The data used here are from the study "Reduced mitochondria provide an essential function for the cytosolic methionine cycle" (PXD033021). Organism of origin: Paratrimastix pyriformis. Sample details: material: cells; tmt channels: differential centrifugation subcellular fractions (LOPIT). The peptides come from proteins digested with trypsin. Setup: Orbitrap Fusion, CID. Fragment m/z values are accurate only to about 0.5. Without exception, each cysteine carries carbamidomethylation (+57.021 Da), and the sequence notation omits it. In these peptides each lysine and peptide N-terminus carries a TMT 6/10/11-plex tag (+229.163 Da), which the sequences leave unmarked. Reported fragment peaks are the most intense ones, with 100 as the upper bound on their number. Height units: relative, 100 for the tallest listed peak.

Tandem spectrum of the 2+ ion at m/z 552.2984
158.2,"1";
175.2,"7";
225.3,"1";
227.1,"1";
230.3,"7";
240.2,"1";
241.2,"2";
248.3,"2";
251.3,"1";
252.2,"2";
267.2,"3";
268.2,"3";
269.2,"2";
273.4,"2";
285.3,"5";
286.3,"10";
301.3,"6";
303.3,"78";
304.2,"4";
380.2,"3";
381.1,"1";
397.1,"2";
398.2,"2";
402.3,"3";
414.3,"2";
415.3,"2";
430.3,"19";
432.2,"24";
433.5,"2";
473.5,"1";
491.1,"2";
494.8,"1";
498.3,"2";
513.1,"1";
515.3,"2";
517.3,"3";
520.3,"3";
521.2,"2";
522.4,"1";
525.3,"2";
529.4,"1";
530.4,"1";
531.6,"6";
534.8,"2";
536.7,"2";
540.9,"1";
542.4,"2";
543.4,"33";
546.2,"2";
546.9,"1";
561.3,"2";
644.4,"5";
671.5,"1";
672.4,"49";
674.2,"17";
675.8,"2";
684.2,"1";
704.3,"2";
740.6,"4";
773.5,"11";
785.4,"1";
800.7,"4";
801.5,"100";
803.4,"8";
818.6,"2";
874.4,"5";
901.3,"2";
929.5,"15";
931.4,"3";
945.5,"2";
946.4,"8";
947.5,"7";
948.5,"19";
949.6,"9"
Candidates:
1) AELEEQR, 99%
PTMs: only the fixed ones; Formula: C43[13C]4H79N12[15N]O17; Monoisotopic mass: 1102.5821 Da; Explained intensity: 65%; Cleavages seen: 6 of 6; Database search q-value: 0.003; Source protein: Dynein heavy chain 8 (PAPYR_5947, A0ABQ8ULL9); Protein positions: 3356-3362; Organism: Paratrimastix pyriformis; Measured neutral mass: 1102.582 Da; Order not fixed by the main ion series: none
Labelled peaks: {"801.5": "b5", "303.3": "y2", "672.4": "b4", "432.2": "y3", "430.3": "b2", "674.2": "y5", "929.5": "b6", "773.5": "a5", "286.3": "y2-17", "803.4": "y6", "175.2": "y1", "301.3": "b1", "285.3": "y2-18", "644.4": "a4", "561.3": "y4", "525.3": "b3-18"}